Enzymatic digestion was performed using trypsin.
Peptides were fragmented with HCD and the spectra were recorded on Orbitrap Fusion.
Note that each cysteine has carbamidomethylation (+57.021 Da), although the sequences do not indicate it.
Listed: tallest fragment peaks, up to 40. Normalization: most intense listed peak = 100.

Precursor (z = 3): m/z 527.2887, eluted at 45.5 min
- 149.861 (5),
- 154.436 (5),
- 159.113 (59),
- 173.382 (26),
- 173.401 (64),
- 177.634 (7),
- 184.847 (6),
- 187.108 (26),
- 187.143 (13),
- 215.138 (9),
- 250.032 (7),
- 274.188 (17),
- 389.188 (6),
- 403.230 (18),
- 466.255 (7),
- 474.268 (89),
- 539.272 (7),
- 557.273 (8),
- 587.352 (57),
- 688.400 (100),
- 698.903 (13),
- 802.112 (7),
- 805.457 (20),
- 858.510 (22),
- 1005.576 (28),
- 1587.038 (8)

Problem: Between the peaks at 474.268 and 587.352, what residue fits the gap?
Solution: For a gap of 113.084, the match is leucine or isoleucine (L/I), with residue mass 113.084.

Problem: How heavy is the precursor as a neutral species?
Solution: Taking the proton mass 1.00728 off the m/z and then multiplying by 3 gives 1578.844 Da.

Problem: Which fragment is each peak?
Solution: 274.188: y2 +VR | 403.230: y3 +E | 474.268: y4 +A | 587.352: y5 +L | 688.400: y6 +T | 858.510: y8 +GI | 1005.576: y9 +F | 187.108: b2 +SV | 389.188: b4 +MA | 557.273: b6-H2O | 159.113: a2 | 187.143: internal-IT-CO | 215.138: internal-IT

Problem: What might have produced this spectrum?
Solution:
1. SVMASVFGITLAEVR: firm, 99%

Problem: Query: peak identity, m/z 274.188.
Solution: The peak at m/z 274.188 comes from y2, that is, the last 2 residues (VR), charge 1+.

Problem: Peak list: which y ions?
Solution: y2, y3, y4, y5, y6, y8 and y9.